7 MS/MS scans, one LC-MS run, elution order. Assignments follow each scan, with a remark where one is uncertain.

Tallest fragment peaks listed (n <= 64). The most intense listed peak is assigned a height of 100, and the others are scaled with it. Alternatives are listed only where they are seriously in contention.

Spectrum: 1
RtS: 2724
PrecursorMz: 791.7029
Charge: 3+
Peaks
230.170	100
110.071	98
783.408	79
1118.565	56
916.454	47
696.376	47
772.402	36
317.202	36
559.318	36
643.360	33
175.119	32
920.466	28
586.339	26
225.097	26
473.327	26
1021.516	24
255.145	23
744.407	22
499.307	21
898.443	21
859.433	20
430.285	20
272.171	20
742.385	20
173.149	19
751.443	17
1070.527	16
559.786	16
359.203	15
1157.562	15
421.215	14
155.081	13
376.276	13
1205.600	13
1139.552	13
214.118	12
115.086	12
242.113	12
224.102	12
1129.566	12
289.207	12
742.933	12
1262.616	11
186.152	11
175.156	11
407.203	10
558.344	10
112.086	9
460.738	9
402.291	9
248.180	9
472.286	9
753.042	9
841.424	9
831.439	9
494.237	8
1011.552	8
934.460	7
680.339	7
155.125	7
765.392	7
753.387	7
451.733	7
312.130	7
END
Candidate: [+229.1629]-SLS[+79.9663]SGESGPGSPTHSHSLSPR - 0.70; else [+229.1629]-SLSS[+79.9663]GESGPGSPTHSHSLSPR - 0.25
The doubt is over which residue is modified.
Fragment matches under the best match: y1 175.119 | y2 272.171 | y3 359.203 | y4 472.286 | y5 559.318 | y6 696.376 | y7 783.408 | y8 920.466 | y8++ 460.738 | y9 1021.516 | y10 1118.565 | y10++ 559.786 | y11 1205.600 | y12 1262.616 | y13++ 680.339 | b1 317.202 | b2 430.285 | y2-NH3 255.145 | y7-H2O 765.392 | y8-H2O++ 451.733 | b3-H3PO4 499.307 | b4-H3PO4 586.339 | b5-H3PO4 643.360 | b6-H3PO4 772.402 | b7-H3PO4 859.433 | b8-H3PO4 916.454 | b10-H3PO4 1070.527 | b11-H3PO4 1157.562 | a1 289.207 | a2 402.291 | internal GP 155.081 | internal SGP-H2O 224.102 | internal HS 225.097 | internal SGP 242.113 | internal SHS 312.130 | Imm-H 110.071 | Imm-R-NH3 112.086 | cleaved tag 230.170

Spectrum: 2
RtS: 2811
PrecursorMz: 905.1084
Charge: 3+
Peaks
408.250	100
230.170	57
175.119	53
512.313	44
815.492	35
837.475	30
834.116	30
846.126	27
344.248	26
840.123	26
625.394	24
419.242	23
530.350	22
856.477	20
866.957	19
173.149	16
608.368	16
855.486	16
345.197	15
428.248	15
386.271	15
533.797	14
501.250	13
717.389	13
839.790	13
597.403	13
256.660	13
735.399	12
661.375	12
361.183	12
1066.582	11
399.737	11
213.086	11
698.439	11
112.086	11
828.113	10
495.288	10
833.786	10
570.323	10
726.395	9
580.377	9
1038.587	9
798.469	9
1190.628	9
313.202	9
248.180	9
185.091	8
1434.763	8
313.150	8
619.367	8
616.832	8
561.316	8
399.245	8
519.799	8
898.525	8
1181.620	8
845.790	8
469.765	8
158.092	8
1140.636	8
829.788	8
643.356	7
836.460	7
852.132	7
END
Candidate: [+229.1629]-RGS[+79.9663]LPDTQPSQGPST[+79.9663]PK[+229.1629]GER - 0.90
Fragment matches: y1 175.119 | y3 361.183 | y5 815.492 | y5++ 408.250 | b1 386.271 | y1-NH3 158.092 | y5-NH3 798.469 | y5-H2O++ 399.245 | y5-NH3++ 399.737 | y6-H3PO4 898.525 | y9-H3PO4++ 570.323 | y12-H3PO4++ 726.395 | b3-H3PO4 512.313 | b3-H3PO4++ 256.660 | b4-H3PO4 625.394 | b4-H3PO4++ 313.202 | b6-H3PO4 837.475 | b6-H3PO4++ 419.242 | b7-H3PO4++ 469.765 | b8-H3PO4 1066.582 | b8-H3PO4++ 533.797 | internal PS 185.091 | internal PD 213.086 | internal QPS 313.150 | Imm-R-NH3 112.086 | cleaved tag 230.170

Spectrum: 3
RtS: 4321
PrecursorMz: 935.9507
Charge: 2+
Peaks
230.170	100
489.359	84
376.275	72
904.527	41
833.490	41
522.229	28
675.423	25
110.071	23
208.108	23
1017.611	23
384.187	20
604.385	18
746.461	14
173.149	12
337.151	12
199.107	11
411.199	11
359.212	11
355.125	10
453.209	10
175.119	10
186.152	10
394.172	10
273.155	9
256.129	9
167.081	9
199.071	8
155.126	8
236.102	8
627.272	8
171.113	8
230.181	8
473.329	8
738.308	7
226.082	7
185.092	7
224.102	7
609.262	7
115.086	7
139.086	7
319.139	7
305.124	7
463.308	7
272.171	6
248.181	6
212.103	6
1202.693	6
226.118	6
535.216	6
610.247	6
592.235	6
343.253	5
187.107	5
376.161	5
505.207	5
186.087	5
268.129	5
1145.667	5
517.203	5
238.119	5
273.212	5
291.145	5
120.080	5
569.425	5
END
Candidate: [+42.0106]-SSSS[+79.9663]PTGQIASAADIK[+229.1629] - 0.65; else [+42.0106]-SS[+79.9663]SSPTGQIASAADIK[+229.1629] - 0.10; else [+42.0106]-S[+79.9663]SSSPTGQIASAADIK[+229.1629] - 0.10; else [+42.0106]-SSS[+79.9663]SPTGQIASAADIK[+229.1629] - 0.05
The doubt is over which residue is modified.
Fragment matches under the best match: y1 376.275 | y2 489.359 | y3 604.385 | y4 675.423 | y5 746.461 | y6 833.490 | y7 904.527 | y8 1017.611 | y9 1145.667 | y10 1202.693 | b2-H2O 199.071 | internal PTG-H2O 238.119 | internal PTG 256.129 | internal PTGQ 384.187 | cleaved tag 230.170

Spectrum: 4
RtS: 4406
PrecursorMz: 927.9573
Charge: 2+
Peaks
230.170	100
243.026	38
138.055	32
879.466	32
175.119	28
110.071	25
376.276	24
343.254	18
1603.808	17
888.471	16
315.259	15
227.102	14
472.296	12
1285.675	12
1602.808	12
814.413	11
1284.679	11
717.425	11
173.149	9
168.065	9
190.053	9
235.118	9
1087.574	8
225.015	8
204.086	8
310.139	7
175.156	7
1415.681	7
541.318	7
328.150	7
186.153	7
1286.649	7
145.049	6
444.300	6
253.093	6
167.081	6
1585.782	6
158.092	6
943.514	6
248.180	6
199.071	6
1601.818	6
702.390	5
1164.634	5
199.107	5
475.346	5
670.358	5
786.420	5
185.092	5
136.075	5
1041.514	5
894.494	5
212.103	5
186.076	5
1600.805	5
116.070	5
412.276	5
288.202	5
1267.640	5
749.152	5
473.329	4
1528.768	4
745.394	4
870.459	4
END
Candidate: [+229.1629]-LES[+79.9663]EGSPETLTNLR - 0.65; else [+229.1629]-LESEGS[+79.9663]PETLTNLR - 0.35
The doubt is over which residue is modified.
Fragment matches under the best match: y1 175.119 | y2 288.202 | y6 717.425 | y8 943.514 | y10 1087.574 | b1 343.254 | b2 472.296 | y1-NH3 158.092 | b3-H3PO4 541.318 | b4-H3PO4 670.358 | b6-H3PO4 814.413 | a1 315.259 | a2 444.300 | cleaved tag 230.170

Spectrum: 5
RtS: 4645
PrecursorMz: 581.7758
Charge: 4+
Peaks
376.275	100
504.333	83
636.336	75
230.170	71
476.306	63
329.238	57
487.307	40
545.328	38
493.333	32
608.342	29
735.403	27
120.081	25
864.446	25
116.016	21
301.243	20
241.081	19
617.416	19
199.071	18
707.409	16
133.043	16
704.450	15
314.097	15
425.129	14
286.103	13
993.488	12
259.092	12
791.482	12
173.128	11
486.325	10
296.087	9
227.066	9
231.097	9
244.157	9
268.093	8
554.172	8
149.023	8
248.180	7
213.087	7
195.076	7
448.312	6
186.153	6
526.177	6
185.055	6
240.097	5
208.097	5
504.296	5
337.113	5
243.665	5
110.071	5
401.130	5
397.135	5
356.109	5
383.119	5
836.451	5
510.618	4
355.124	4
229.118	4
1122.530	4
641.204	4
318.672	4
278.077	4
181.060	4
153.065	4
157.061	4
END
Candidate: [+229.1629]-VFC[+57.0215]VEEEDS[+79.9663]ESSLQK[+229.1629] - 0.95
Fragment matches: y1 376.275 | y2 504.333 | y3 617.416 | y4 704.450 | y5 791.482 | b1 329.238 | b2 476.306 | b3 636.336 | b4 735.403 | b5 864.446 | b6 993.488 | b7 1122.530 | y2-H2O 486.325 | y2-NH3 487.307 | y2-NH3++ 244.157 | a1 301.243 | a2 448.312 | a3 608.342 | a4 707.409 | a5 836.451 | internal VE 229.118 | internal EE-CO 231.097 | internal EE-H2O 241.081 | internal EE 259.092 | Imm-F 120.081 | Imm-C(cam) 133.043 | cleaved tag 230.170

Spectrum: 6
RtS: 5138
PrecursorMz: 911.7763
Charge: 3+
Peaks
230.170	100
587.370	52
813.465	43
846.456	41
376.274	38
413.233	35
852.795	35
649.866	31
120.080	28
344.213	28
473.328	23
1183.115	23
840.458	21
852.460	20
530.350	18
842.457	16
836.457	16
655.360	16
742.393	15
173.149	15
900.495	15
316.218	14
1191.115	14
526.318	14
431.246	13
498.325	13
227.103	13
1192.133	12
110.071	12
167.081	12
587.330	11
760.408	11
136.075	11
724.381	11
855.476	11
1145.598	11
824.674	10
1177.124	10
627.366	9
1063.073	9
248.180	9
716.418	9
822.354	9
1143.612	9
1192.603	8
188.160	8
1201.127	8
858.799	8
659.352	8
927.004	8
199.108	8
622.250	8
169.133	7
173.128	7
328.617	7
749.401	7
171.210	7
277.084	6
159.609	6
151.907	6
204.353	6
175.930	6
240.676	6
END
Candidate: [+229.1629]-NS[+79.9663]LESIS[+79.9663]SIDRELSPEGPGK[+229.1629] - 0.50; else [+229.1629]-NS[+79.9663]LESISS[+79.9663]IDRELSPEGPGK[+229.1629] - 0.45
The doubt is over which residue is modified.
Fragment matches under the best match: y1 376.274 | y3 530.350 | y4 587.370 | y5 716.418 | y6 813.465 | y7 900.495 | y10++ 649.866 | b1 344.213 | y18-H3PO4++ 1063.073 | b2-H3PO4 413.233 | b3-H3PO4 526.318 | b4-H3PO4 655.360 | b5-H3PO4 742.393 | b5-H2O 822.354 | b6-H3PO4 855.476 | a1 316.218 | cleaved tag 230.170

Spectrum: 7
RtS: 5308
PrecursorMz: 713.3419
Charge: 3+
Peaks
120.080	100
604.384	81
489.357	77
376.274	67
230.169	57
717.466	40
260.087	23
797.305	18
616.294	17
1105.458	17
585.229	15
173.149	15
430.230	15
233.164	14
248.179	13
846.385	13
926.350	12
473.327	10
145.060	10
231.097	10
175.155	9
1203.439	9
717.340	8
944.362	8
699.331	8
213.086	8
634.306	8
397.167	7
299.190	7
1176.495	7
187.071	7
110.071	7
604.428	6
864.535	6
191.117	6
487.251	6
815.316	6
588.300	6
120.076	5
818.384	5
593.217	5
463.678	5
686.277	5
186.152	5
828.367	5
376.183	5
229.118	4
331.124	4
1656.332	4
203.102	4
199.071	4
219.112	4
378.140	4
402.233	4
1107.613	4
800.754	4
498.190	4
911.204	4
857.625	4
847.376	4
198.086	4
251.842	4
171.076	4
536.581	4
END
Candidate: [+229.1629]-S[+79.9663]MGETESGDAFLDLK[+229.1629] - 0.99
Fragment matches: y1 376.274 | y2 489.357 | y3 604.384 | y4 717.466 | y5 864.535 | y8 1107.613 | b1 397.167 | b3 585.229 | b5 815.316 | b6 944.362 | b9 1203.439 | b2-H3PO4 430.230 | b3-H3PO4 487.251 | b4-H3PO4 616.294 | b5-H3PO4 717.340 | b5-H2O 797.305 | b6-H3PO4 846.385 | b6-H2O 926.350 | b9-H3PO4 1105.458 | b10-H3PO4 1176.495 | internal SG 145.060 | internal GE 187.071 | internal AF-CO 191.117 | internal ET-CO 203.102 | internal ET-H2O 213.086 | internal AF 219.112 | internal LD 229.118 | internal ET 231.097 | internal SGD 260.087 | internal SGDA 331.124 | internal FLD 376.183 | Imm-F 120.080 | cleaved tag 230.169

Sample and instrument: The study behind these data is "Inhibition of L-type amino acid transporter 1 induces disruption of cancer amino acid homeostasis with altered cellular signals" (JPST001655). The sample was sourced from Homo sapiens. Sample conditions: material: biliary tract cancer cells; strain: KKU-100; time: 15 min; extract: Fe(III)-IMAC phosphopeptide enrichment. The protease used was trypsin. Spectrometer: Q Exactive.